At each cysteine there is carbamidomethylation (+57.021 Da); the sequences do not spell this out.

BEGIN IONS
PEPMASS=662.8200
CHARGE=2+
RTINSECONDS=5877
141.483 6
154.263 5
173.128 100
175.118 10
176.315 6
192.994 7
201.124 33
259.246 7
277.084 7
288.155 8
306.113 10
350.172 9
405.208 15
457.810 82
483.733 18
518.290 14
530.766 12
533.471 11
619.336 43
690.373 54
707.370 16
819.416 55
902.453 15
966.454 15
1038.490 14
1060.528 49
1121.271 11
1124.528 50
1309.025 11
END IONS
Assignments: y1 +R = 175.118; y3 +TE = 405.208; y4 +I = 518.290; y5 +T = 619.336; y6 +A = 690.373; y7 +E = 819.416; y8 +M[+15.9949] = 966.454; y8²⁺ = 483.733; y10 +SA = 1124.528; b2 +SI = 201.124; b3 +S = 288.155; y8-CH4SO = 902.453; y10-CH4SO = 1060.528; a2 = 173.128; int M[+15.9949]E = 277.084; int SAM[+15.9949] = 306.113
Suggested sequence: SISAM[+15.9949]EATITER
Conf.: 90%
Formula: C53H93N15O22S
Mass error: -6.5 ppm
Share of listed intensity explained: 72%
Cleavages seen: 9 of 11
From protein: ER membrane protein complex subunit 1 (EMC1, Q8N766)
Taxon: Homo sapiens
Neutral mass: 1323.625 Da
Residues the ladder does not order: S1-I2, T10-E11

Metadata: Organism of origin: Homo sapiens. The sample: strain: U2OS; material: whole cell lysate; method: SILAC (light vs heavy arginine), Q Exactive Top10 DDA. Peptides were fragmented with HCD.